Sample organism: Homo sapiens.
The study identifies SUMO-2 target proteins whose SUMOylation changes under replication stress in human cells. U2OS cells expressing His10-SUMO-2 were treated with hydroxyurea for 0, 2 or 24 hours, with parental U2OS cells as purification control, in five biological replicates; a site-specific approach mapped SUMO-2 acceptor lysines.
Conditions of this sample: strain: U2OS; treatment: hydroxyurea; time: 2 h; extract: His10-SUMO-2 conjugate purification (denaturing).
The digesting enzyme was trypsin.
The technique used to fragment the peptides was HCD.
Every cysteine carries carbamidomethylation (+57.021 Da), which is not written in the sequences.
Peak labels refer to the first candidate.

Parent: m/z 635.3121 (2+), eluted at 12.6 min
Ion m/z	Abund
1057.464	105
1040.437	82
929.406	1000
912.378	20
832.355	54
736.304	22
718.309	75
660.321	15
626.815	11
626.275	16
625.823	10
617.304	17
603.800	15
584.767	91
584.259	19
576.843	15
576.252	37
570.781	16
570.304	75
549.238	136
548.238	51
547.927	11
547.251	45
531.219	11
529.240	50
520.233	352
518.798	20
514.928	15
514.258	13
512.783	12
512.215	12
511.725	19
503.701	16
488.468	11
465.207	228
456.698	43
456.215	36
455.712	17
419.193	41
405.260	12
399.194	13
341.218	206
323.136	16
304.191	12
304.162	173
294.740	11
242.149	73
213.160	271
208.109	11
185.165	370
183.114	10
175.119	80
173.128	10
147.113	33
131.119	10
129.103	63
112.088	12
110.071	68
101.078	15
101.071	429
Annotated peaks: 175.12 [y1 +R], 304.16 [y2 +E], 419.19 [y3 +D], 547.25 [y4 +Q], 718.31 [y6 +GN], 832.36 [y7 +N], 929.41 [y8 +P], 465.21 [y8++], 1057.46 [y9 +Q], 529.24 [y9++], 213.16 [b2 +VI], 341.22 [b3 +Q], 912.38 [y8-NH3], 456.70 [y8-NH3++], 1040.44 [y9-NH3], 520.23 [y9-H2O++], 185.17 [a2], 242.15 [IQ internal], 101.07 [Q immonium], 112.09 [R-NH3 immonium]
Likeliest peptide: VIQPNGNQDER
Match confidence: secure
Mods: none
Chemical formula: C51H84N18O20
Monoisotopic mass: 1268.6109 Da
Mass error: -1.0 ppm
Backbone bonds with an ion: 8 of 10
Protein: Zinc finger E-box-binding homeobox 1 (ZEB1, P37275)
Organism: Homo sapiens
Order not shown by the fragments: V1-I2, G6-N7